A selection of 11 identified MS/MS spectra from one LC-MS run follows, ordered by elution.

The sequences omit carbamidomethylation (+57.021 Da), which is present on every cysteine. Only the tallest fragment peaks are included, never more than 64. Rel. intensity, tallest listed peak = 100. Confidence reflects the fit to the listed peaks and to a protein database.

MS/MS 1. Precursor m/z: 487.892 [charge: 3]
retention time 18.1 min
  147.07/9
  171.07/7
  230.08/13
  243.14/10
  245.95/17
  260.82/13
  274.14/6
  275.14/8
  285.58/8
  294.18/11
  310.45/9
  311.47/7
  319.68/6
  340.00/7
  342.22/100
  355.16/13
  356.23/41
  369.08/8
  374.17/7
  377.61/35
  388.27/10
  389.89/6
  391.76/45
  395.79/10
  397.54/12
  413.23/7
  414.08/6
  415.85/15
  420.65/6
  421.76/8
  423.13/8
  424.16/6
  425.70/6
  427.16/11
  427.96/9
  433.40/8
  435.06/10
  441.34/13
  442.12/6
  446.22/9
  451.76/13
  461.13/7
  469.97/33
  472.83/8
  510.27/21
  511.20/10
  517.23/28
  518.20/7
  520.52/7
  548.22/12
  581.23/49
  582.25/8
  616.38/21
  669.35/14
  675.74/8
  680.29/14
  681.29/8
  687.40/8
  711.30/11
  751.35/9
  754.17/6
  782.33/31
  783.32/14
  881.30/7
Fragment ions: 581.23 -> y(5), 391.76 -> b(6)^2+, 356.23 -> b(5)^2+, 782.33 -> b(6), 510.27 -> y(4), 680.29 -> y(6), 783.32 -> b(6) M+1, 441.34 -> b(7)^2+, 548.22 -> b(4), 711.30 -> b(5), 294.18 -> y(2), 388.27 -> b(3), 147.07 -> y(1), 751.35 -> y(7), 582.25 -> y(5) M+1, 423.13 -> y(3), 881.30 -> b(7)
ID: LHHCYAVASEM(ox)K
Conf.: 99%
Backbone bonds with an ion: 9 of 11 | Observed mass: 1460.654 Da | Order not fixed by the main ion series: L1-H3

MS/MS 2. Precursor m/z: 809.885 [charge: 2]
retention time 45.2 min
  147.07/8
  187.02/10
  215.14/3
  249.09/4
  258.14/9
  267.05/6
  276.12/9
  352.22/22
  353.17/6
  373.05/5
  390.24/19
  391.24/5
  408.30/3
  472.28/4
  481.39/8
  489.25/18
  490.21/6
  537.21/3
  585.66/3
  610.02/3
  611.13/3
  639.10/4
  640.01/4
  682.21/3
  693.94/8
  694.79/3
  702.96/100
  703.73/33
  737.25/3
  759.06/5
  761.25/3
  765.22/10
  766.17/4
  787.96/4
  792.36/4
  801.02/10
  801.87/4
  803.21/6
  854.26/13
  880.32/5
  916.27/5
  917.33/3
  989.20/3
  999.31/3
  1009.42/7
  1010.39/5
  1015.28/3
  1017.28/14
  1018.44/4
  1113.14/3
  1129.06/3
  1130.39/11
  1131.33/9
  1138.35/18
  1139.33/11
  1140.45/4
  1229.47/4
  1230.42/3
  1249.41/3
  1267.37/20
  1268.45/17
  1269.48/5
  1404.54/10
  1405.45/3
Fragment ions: 702.96 -> y(11)^2+, 352.22 -> b(3), 1267.37 -> y(10), 390.24 -> y(3), 1138.35 -> y(9), 489.25 -> y(4), 1268.45 -> y(10) M+1, 1017.28 -> b(8), 854.26 -> b(7), 1130.39 -> b(9), 1139.33 -> y(9) M+1, 1404.54 -> y(11), 187.02 -> a(2), 801.02 -> precursor-H2O^2+, 765.22 -> y(6), 258.14 -> y(2)-H2O, 1131.33 -> b(9) M+1, 276.12 -> y(2), 693.94 -> y(11)-H2O^2+, 481.39 -> b(4), 147.07 -> y(1), 1009.42 -> y(8), 353.17 -> b(3) M+1, 490.21 -> y(4) M+1, 1010.39 -> y(8) M+1, 373.05 -> y(3)-NH3, 880.32 -> y(7), 391.24 -> y(3) M+1, 1229.47 -> b(10), 472.28 -> y(4)-NH3, 1018.44 -> b(8) M+1, 766.17 -> y(6) M+1, 1230.42 -> b(10) M+1, 1249.41 -> y(10)-H2O, 1405.45 -> y(11) M+1, 610.02 -> b(5), 215.14 -> b(2), 999.31 -> b(8)-H2O
ID: TLHEEEDYIVNEK
Conf.: 99%
Backbone bonds with an ion: 11 of 12 | Observed mass: 1617.755 Da | Order not fixed by the main ion series: T1-L2

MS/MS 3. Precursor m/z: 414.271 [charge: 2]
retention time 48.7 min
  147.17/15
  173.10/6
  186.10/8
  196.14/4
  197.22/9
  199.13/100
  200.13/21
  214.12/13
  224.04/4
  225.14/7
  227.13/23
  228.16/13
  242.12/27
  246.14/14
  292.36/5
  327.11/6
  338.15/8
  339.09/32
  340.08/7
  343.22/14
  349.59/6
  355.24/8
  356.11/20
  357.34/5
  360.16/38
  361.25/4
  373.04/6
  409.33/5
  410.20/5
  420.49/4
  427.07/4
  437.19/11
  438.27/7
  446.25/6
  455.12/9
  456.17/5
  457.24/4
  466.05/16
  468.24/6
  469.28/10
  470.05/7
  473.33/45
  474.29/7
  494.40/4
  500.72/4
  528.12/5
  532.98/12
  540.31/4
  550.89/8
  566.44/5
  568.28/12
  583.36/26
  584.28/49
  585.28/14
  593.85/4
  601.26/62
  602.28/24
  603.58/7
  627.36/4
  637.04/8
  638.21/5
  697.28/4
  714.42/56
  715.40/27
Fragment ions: 199.13 -> a(2), 601.26 -> y(5), 714.42 -> y(6), 584.28 -> y(5)-NH3, 473.33 -> y(4), 360.16 -> y(3), 715.40 -> y(6) M+1, 583.36 -> y(5)-H2O, 602.28 -> y(5) M+1, 227.13 -> b(2), 147.17 -> y(1), 585.28 -> y(5)-NH3 M+1, 343.22 -> y(3)-NH3, 246.14 -> y(2), 338.15 -> b(3)-NH3, 355.24 -> b(3), 474.29 -> y(4) M+1, 327.11 -> a(3), 468.24 -> b(4), 361.25 -> y(3) M+1
ID: ILQINVK
Conf.: 99%
Backbone bonds with an ion: 6 of 6 | Observed mass: 826.527 Da | Order not fixed by the main ion series: none

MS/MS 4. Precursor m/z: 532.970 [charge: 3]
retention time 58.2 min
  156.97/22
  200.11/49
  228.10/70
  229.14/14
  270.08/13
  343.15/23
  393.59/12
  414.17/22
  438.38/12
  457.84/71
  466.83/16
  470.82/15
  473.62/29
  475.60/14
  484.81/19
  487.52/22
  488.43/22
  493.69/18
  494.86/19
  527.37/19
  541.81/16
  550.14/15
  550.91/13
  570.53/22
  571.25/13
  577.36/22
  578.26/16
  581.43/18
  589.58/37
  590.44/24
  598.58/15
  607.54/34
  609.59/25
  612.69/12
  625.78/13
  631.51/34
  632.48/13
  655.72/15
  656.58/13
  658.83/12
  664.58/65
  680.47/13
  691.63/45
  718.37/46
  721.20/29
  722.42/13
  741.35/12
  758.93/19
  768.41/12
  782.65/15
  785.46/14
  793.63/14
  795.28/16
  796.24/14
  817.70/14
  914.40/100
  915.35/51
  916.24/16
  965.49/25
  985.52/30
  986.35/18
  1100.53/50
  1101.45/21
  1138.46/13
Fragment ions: 914.40 -> y(8), 457.84 -> y(8)^2+, 664.58 -> y(12)^2+, 915.35 -> y(8) M+1, 1100.53 -> y(10), 718.37 -> y(6), 607.54 -> y(11)^2+, 631.51 -> y(5), 985.52 -> y(9), 721.20 -> y(13)^2+, 156.97 -> b(2), 1101.45 -> y(10) M+1, 986.35 -> y(9) M+1, 493.69 -> y(9)^2+, 632.48 -> y(5) M+1, 270.08 -> b(3)
ID: GVINLDAPVSENLKK
Conf.: 99%
Backbone bonds with an ion: 8 of 14 | Observed mass: 1595.888 Da | Order not fixed by the main ion series: G1-V2, P8-V9, E11-K15

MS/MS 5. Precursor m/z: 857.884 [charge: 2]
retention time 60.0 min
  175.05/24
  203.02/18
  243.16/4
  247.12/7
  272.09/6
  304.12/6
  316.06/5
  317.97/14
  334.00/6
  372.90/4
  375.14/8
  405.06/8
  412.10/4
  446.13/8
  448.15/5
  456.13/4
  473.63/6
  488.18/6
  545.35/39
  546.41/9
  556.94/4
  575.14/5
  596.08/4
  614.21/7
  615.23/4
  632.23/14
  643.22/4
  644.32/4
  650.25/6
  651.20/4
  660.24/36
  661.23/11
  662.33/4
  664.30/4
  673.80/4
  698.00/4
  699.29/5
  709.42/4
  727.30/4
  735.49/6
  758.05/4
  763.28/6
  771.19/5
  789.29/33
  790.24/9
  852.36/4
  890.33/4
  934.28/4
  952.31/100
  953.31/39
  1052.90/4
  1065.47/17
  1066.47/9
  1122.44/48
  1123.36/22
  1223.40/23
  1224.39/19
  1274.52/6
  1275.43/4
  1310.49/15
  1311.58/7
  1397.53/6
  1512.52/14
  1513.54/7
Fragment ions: 952.31 -> y(8), 1122.44 -> y(10), 545.35 -> y(5), 953.31 -> y(8) M+1, 660.24 -> y(6), 789.29 -> y(7), 175.05 -> y(1) or a(2), 1223.40 -> y(11), 1123.36 -> y(10) M+1, 1224.39 -> y(11) M+1, 203.02 -> b(2), 1065.47 -> y(9), 1310.49 -> y(12), 317.97 -> b(3), 632.23 -> b(7)-H2O, 1512.52 -> y(14), 661.23 -> y(6) M+1, 1066.47 -> y(9) M+1, 546.41 -> y(5) M+1, 790.24 -> y(7) M+1, 375.14 -> y(3), 405.06 -> b(4), 1513.54 -> y(14) M+1, 1311.58 -> y(12) M+1, 488.18 -> y(4), 304.12 -> y(2), 650.25 -> b(7), 1397.53 -> y(13), 763.28 -> b(8), 699.29 -> y(13)^2+, 771.19 -> y(7)-H2O, 575.14 -> b(6)-H2O, 643.22 -> y(6)-NH3, 934.28 -> y(8)-H2O
ID: AMDSSTGIYEDGLAER
Conf.: 99%
Backbone bonds with an ion: 13 of 15 | Observed mass: 1713.753 Da | Order not fixed by the main ion series: A1-M2, E15-R16

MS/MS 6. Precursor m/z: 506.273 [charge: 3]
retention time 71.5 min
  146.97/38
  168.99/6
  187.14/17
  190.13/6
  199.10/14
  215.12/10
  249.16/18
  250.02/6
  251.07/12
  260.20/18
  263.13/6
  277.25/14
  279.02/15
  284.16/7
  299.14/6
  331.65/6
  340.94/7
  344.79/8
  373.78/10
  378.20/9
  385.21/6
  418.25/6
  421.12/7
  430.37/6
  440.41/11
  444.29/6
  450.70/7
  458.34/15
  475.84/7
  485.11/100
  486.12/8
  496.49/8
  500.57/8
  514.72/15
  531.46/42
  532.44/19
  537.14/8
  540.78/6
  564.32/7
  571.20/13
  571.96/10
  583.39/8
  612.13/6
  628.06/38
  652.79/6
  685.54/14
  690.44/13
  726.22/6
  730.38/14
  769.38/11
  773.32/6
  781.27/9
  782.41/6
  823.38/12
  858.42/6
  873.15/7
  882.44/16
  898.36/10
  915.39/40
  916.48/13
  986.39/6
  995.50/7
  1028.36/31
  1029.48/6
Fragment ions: 531.46 -> y(5), 628.06 -> y(11)^2+, 146.97 -> y(1), 260.20 -> y(2), 187.14 -> y(3)^2+, 685.54 -> y(12)^2+, 571.20 -> y(10)^2+, 263.13 -> b(2), 444.29 -> y(4), 986.39 -> b(8)
ID: M(ox)DIRPDEISALIK
Conf.: 99%
Backbone bonds with an ion: 8 of 12 | Observed mass: 1515.797 Da | Order not fixed by the main ion series: R4-I8

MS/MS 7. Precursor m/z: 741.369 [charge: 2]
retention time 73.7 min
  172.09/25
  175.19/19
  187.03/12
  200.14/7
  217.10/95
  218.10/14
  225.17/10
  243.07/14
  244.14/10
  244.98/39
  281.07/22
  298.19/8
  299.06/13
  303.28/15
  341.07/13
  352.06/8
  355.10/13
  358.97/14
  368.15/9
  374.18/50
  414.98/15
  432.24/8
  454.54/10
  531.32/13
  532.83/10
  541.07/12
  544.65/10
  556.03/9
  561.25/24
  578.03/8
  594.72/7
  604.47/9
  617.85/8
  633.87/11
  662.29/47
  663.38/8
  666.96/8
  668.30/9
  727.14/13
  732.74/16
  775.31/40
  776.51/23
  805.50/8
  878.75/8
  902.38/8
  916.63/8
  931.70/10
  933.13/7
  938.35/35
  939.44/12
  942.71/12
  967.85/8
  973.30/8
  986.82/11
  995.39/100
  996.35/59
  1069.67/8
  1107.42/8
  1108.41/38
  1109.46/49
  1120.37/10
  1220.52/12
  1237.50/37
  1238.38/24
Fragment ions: 995.39 -> y(8), 217.10 -> a(2), 996.35 -> y(8) M+1, 374.18 -> b(3), 662.29 -> y(5), 775.31 -> y(6), 244.98 -> b(2), 1108.41 -> y(9), 1237.50 -> y(10), 938.35 -> y(7), 1238.38 -> y(10) M+1, 561.25 -> y(4), 776.51 -> y(6) M+1, 175.19 -> y(1), 303.28 -> y(2), 939.44 -> y(7) M+1, 1220.52 -> y(10)-NH3, 663.38 -> y(5) M+1, 432.24 -> y(3)
ID: MLELGYITEEQR
Conf.: 99%
Backbone bonds with an ion: 10 of 11 | Observed mass: 1480.723 Da | Order not fixed by the main ion series: M1-L2

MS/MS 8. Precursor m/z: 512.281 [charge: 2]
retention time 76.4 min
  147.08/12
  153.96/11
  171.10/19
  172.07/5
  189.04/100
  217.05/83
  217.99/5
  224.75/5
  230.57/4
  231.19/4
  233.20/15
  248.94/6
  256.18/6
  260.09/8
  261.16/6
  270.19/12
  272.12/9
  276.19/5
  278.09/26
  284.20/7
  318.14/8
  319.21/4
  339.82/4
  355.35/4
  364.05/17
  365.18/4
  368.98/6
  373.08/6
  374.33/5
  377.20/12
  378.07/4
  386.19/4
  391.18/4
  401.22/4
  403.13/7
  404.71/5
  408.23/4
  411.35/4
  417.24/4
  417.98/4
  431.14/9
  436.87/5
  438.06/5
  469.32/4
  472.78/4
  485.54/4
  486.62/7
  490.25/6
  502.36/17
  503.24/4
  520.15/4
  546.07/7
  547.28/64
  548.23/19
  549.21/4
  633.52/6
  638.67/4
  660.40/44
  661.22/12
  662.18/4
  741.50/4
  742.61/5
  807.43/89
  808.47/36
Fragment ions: 189.04 -> a(2), 807.43 -> y(7), 217.05 -> b(2), 547.28 -> y(5), 660.40 -> y(6), 808.47 -> y(7) M+1, 278.09 -> y(2), 548.23 -> y(5) M+1, 364.05 -> b(3), 377.20 -> y(3), 661.22 -> y(6) M+1, 147.08 -> y(1), 260.09 -> y(2)-H2O, 490.25 -> y(4), 378.07 -> y(3) M+1, 365.18 -> b(3) M+1
ID: SEFLGLVMK
Conf.: 99%
Backbone bonds with an ion: 7 of 8 | Observed mass: 1022.547 Da | Order not fixed by the main ion series: S1-E2

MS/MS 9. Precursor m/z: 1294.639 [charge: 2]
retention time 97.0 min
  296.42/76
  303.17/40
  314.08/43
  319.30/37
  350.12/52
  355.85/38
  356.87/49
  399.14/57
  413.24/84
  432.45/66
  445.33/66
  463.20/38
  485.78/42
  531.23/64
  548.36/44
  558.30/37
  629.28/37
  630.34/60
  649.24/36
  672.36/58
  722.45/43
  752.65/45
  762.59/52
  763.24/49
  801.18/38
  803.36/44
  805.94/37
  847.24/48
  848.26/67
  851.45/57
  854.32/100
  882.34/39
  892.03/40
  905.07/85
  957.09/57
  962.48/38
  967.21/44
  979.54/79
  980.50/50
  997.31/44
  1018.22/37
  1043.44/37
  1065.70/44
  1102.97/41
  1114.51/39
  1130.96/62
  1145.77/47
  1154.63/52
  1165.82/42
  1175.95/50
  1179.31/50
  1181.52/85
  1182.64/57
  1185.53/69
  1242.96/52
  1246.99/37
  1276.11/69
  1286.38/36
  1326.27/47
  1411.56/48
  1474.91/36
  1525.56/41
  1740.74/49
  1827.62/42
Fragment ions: 1181.52 -> y(11), 413.24 -> b(4), 979.54 -> y(9), 432.45 -> y(4), 531.23 -> y(5), 630.34 -> y(6), 1182.64 -> y(11) M+1, 762.59 -> b(6), 980.50 -> y(9) M+1, 314.08 -> b(3), 303.17 -> y(3), 558.30 -> b(5)-H2O
ID: ISLVYWSGTGNTQAMADYVVEGVK
Conf.: 90%
Backbone bonds with an ion: 9 of 23 | Observed mass: 2587.263 Da | Order not fixed by the main ion series: I1-L3, Y5-W6, S7-Q13, A14-M15, A16-Y18, G22-K24

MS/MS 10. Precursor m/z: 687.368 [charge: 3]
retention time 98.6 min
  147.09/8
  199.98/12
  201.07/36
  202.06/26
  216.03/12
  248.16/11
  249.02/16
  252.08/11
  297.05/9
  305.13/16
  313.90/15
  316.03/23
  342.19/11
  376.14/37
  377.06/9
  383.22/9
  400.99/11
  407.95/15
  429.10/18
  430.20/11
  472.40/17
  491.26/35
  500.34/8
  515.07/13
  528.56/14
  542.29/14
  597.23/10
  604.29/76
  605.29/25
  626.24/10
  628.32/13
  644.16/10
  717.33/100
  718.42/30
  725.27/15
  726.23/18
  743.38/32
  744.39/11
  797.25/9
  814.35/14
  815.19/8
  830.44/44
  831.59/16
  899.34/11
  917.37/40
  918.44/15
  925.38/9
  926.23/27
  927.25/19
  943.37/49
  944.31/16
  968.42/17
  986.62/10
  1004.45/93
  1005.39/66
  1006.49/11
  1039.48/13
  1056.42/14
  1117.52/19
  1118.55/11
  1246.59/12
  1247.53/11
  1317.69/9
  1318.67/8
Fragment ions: 717.33 -> y(7), 1004.45 -> y(10), 604.29 -> y(6), 1005.39 -> y(10) M+1, 943.37 -> b(9), 830.44 -> y(8), 917.37 -> y(9), 376.14 -> y(4), 491.26 -> y(5), 743.38 -> b(7), 718.42 -> y(7) M+1, 605.29 -> y(6) M+1, 316.03 -> b(3), 1117.52 -> y(11), 429.10 -> b(4), 726.23 -> b(7)-NH3, 944.31 -> b(9) M+1, 831.59 -> y(8) M+1, 305.13 -> y(3), 725.27 -> b(7)-H2O, 918.44 -> y(9) M+1, 528.56 -> b(10)^2+, 1056.42 -> b(10), 814.35 -> b(8), 1039.48 -> b(10)-NH3, 1246.59 -> y(12), 1118.55 -> y(11) M+1, 248.16 -> y(2), 744.39 -> b(7) M+1, 1247.53 -> y(12) M+1, 626.24 -> b(6)-H2O, 644.16 -> b(6), 1317.69 -> y(13), 377.06 -> y(4) M+1, 925.38 -> b(9)-H2O, 1318.67 -> y(13) M+1, 147.09 -> y(1), 815.19 -> b(8) M+1
ID: NSNISQVAEISSILLDAGTK
Conf.: 99%
Backbone bonds with an ion: 16 of 19 | Observed mass: 2059.082 Da | Order not fixed by the main ion series: N1-N3, S5-Q6

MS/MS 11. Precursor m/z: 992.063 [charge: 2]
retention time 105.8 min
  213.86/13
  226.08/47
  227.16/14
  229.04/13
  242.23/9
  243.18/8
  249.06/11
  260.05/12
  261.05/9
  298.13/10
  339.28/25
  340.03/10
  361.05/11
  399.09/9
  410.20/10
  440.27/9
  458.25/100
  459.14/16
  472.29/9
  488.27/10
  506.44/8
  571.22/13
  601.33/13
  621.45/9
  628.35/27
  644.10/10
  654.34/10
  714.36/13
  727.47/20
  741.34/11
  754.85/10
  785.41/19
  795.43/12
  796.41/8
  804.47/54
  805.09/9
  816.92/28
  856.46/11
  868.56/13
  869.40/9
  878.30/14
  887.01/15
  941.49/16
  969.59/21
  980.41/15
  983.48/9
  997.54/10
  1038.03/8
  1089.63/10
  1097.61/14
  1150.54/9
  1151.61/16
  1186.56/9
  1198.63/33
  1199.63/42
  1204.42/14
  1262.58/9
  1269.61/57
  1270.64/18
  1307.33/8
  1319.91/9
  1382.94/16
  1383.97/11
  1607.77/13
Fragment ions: 458.25 -> y(4), 1269.61 -> y(12), 804.47 -> y(15)^2+, 1198.63 -> y(11), 628.35 -> y(6), 969.59 -> y(9), 727.47 -> y(7), 785.41 -> b(7), 1270.64 -> y(12) M+1, 459.14 -> y(4) M+1, 1097.61 -> y(10), 571.22 -> y(5), 1607.77 -> y(15), 601.33 -> b(5), 229.04 -> b(2), 714.36 -> b(6), 260.05 -> y(2), 856.46 -> y(8), 997.54 -> b(9)-NH3, 440.27 -> y(4)-H2O, 242.23 -> y(2)-H2O
ID: IDFPQLATQLEVGIPTLK
Conf.: 99%
Backbone bonds with an ion: 13 of 17 | Observed mass: 1982.111 Da | Order not fixed by the main ion series: I1-D2, P4-Q5, P15-T16, L17-K18

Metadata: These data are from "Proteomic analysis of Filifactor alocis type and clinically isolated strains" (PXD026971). Organism: Filifactor alocis. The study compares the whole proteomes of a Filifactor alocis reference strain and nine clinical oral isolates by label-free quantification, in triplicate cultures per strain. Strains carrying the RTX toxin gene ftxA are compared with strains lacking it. Sample conditions: material: cells; medium: fastidious anaerobe agar; time: 3 days; extract: tryptic digest (PreOmics iST). The proteins were cleaved with trypsin. Instrument: Orbitrap Fusion (fragmentation by HCD). Fragment masses are of low resolution, good to about 0.5 m/z.